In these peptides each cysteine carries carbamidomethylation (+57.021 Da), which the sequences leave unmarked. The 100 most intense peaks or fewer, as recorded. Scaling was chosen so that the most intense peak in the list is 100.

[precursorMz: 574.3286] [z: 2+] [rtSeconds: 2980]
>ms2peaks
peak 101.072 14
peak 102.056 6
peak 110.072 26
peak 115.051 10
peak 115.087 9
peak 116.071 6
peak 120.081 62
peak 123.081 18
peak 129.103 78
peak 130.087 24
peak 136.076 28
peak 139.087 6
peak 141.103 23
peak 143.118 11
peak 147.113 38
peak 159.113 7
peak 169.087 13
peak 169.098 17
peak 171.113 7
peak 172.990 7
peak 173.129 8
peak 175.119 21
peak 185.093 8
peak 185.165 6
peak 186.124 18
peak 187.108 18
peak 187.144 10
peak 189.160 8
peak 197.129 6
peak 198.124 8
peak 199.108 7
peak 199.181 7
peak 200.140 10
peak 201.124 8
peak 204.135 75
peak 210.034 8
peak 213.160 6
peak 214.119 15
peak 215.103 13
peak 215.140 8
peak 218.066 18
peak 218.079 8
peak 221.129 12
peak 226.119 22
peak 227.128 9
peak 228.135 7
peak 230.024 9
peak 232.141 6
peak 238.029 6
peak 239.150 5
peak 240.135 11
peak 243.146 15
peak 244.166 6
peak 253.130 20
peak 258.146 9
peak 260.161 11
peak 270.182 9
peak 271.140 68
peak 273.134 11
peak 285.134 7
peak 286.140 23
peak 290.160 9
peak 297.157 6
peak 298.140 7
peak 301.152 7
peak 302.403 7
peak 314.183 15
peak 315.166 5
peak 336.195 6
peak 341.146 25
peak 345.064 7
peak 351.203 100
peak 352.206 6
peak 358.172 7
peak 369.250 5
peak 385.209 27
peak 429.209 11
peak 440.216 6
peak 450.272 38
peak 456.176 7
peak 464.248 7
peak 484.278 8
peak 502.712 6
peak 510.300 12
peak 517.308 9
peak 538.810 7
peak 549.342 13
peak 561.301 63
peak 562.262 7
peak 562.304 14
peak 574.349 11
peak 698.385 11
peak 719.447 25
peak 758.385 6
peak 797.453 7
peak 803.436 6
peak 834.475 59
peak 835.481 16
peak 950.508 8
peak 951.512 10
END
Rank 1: AK(gg)DGLVVFGK
Confidence in the match: very high
Calculated monoisotopic mass: 1146.6397 Da | Intensity explained: 44% | Bonds covered: 8 of 9 | Protein: Secernin-1 (SCRN1, Q12765) | Location: 17-26 | Organism: Homo sapiens | Order not shown by the fragments: G4-L5
Identified fragments:
m/z 351.203: y3+
m/z 129.103: y1-H2O+
m/z 204.135: y2+
m/z 120.081: F immonium
m/z 834.475: y8+
m/z 450.272: y4+
m/z 147.113: y1+
m/z 385.209: internal DGLV
m/z 719.447: y7+
m/z 130.087: y1-NH3+
m/z 286.140: internal DGL
m/z 187.108: y2-NH3+
m/z 186.124: y2-H2O+
m/z 835.481: y8+ iso1
m/z 314.183: b2+
m/z 549.342: y5+
m/z 698.385: b6+
m/z 429.209: b3+
m/z 270.182: internal GLV
m/z 797.453: b7+
m/z 464.248: b8-NH3++
m/z 538.810: y9++
m/z 297.157: b2-NH3+
m/z 352.206: y3+ iso1
m/z 369.250: internal GLVV

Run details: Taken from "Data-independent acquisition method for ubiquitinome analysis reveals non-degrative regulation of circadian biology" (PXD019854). The origin of the sample is Homo sapiens. The sample: strain: U2OS; material: cells; treatment: MG132 (proteasome inhibitor); dose: 10 µM; time: 4 h; medium: DMEM with 10% fetal bovine serum; extract: diGly (K-ε-GG) antibody enrichment; fraction: pool P1. Peptides were produced with trypsin as the protease. Mass spectrometer: Q Exactive. Fragmentation method: HCD.